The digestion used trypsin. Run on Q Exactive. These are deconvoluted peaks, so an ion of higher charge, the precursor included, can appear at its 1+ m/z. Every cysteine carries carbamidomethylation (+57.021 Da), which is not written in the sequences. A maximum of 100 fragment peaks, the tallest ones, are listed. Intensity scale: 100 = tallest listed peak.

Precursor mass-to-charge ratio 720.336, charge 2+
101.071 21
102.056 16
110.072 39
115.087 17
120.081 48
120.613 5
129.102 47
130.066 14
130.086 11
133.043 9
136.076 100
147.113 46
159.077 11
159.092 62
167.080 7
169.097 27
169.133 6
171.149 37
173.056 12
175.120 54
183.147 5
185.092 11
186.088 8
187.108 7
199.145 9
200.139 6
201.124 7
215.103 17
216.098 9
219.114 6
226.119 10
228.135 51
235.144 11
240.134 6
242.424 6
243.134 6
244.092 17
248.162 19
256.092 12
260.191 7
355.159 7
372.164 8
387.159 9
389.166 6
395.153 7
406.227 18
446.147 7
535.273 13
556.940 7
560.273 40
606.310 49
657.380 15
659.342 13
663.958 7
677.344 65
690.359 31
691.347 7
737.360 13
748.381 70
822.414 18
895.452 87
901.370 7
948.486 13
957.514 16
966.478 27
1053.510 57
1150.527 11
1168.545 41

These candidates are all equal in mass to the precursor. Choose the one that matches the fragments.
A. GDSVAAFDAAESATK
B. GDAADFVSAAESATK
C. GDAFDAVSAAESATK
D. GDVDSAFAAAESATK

GDVDSAFAAAESATK (D). The counts of b and y ions that match are 7 for A, 8 for B, 8 for C and 12 for D.

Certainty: 0.99
Fragment annotation: 102.06: immonium E, 120.08: immonium F, 129.10: y1-H2O, 130.09: y1-NH3, 147.11: y1, 159.08: internal SA, 173.06: b2, 187.11: internal DV-CO, 215.10: internal DV, 219.11: internal AF, 248.16: y2, 389.17: internal ESAT, 406.23: y4, 535.27: y5, 606.31: y6, 659.34: y7-H2O, 677.34: y7, 748.38: y8, 895.45: y9, 948.49: y10-H2O, 966.48: y10, 1053.51: y11, 1150.53: y12-H2O, 1168.55: y12